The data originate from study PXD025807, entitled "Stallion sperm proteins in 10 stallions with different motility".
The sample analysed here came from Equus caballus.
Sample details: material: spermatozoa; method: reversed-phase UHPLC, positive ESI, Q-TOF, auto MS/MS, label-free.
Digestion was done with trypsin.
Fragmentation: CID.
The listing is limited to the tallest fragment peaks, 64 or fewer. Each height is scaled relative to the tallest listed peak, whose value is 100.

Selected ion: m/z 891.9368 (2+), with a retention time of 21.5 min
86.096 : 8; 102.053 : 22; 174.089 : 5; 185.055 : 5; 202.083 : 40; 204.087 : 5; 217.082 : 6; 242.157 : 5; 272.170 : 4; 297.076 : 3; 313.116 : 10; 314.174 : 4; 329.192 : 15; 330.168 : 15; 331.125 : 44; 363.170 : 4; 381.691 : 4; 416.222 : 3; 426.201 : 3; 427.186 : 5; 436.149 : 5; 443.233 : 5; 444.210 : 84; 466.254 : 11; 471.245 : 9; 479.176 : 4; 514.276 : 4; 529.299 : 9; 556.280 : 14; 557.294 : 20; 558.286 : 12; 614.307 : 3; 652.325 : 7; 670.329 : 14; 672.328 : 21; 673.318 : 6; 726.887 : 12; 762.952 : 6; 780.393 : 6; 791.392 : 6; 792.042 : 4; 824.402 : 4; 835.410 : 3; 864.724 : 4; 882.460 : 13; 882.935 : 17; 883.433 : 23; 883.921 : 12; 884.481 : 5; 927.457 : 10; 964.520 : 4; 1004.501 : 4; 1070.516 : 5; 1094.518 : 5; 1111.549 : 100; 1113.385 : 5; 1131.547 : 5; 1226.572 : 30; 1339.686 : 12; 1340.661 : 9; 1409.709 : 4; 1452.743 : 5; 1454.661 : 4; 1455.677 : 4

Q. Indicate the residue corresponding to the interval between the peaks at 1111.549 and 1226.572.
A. Peak-to-peak difference 115.023; matches aspartate (D), residue mass 115.027.

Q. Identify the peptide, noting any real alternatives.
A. {"NSELIDPSFQWHGPR": 0.99}

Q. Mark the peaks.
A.
imm. L/I 86.096
a2+ 174.089
b2-NH3+ 185.055
b2+ 202.083
int(SE) 217.082
y2+ 272.170
b3-H2O+ 313.116
y3+ 329.192
int(SEL) 330.168
b3+ 331.125
int(SFQ) 363.170
b4-H2O+ 426.201
b4-NH3+ 427.186
b4+ 444.210
y4+ 466.254
int(ELID) 471.245
a5+ 529.299
y9++ 556.280
b5+ 557.294
y5+ 652.325
y11++ 670.329
b6+ 672.328
y12++ 726.887
y6+ 780.393
y13++ 791.392
parent-H2O++ 882.935
parent-NH3++ 883.433
y7+ 927.457
y9-NH3+ 1094.518
y9+ 1111.549
b10+ 1131.547
y10+ 1226.572
y12+ 1452.743
b12+ 1454.661
b12+ isotope 1455.677

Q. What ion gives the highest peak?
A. m/z 1111.549 is due to y9+, that is, the last 9 residues (PSFQWHGPR), charge 1+.

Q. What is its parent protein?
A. Zona pellucida binding protein (ZPBP, A0A3Q2GWC0), residues 225 to 239.

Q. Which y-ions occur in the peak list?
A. y2, y3, y4, y5, y6, y7, y9, y10, y11, y12 and y13.

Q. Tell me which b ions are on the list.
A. b2, b3, b4, b5, b6, b10 and b12.